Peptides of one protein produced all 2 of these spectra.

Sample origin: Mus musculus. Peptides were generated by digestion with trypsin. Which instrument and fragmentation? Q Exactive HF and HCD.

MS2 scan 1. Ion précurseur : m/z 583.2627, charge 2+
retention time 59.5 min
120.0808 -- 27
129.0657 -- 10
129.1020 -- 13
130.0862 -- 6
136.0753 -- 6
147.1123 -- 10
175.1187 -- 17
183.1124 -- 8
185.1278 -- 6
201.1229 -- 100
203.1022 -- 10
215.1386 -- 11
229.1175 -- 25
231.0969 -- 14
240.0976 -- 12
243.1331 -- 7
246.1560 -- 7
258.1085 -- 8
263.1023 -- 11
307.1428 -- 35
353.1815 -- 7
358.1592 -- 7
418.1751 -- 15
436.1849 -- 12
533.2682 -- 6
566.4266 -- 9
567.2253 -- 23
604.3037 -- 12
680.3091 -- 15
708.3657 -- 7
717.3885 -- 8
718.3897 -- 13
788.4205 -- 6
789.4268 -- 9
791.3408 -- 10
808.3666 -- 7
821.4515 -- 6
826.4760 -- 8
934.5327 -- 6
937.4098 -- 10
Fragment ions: y1+ at 147.11; y2+ at 307.14; y3+ at 436.18; y4+ at 567.23; y5+ at 680.31; y6+ at 808.37; y7+ at 937.41; b2+ at 229.12; b3+ at 358.16; y1-H2O+ at 129.10; y1-NH3+ at 130.09; y3-H2O+ at 418.18; y6-NH3+ at 791.34; a2+ at 201.12; internal LE-CO at 215.14; internal EQ-H2O at 240.10; internal LE at 243.13; internal EQ at 258.11
Leading candidate: DLEQLMEC(+57.02)K, 99%

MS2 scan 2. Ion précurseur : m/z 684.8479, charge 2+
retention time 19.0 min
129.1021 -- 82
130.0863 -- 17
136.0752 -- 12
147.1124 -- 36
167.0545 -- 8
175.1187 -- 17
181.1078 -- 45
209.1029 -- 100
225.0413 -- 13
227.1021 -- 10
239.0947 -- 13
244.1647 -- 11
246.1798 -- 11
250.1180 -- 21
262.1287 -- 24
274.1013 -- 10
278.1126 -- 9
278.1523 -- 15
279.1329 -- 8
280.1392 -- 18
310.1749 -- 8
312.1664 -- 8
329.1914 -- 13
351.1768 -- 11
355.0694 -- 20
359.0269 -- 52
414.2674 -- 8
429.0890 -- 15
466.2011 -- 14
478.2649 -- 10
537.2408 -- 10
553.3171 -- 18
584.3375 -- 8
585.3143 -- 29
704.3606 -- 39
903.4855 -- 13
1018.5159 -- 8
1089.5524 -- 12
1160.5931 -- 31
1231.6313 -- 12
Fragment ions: y1+ at 147.11; y2+ at 278.15; y4+ at 478.26; y6+ at 704.36; y8+ at 903.49; y9+ at 1018.52; y10+ at 1089.55; y11+ at 1160.59; y12+ at 1231.63; b2+ at 209.10; b3+ at 280.14; b4+ at 351.18; b5+ at 466.20; b6+ at 537.24; y1-H2O+ at 129.10; y1-NH3+ at 130.09; b3-H2O+ at 262.13; a2+ at 181.11; internal PE at 227.10
Leading candidate: HAAADAKPESLMK, 99%

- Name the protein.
  Intraflagellar transport protein 81 homolog (Ift81, O35594).

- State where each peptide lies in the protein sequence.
  HAAADAKPESLMK (252-264), DLEQLMECK (641-649).

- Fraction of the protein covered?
  Covered residues: 22/676 (3%).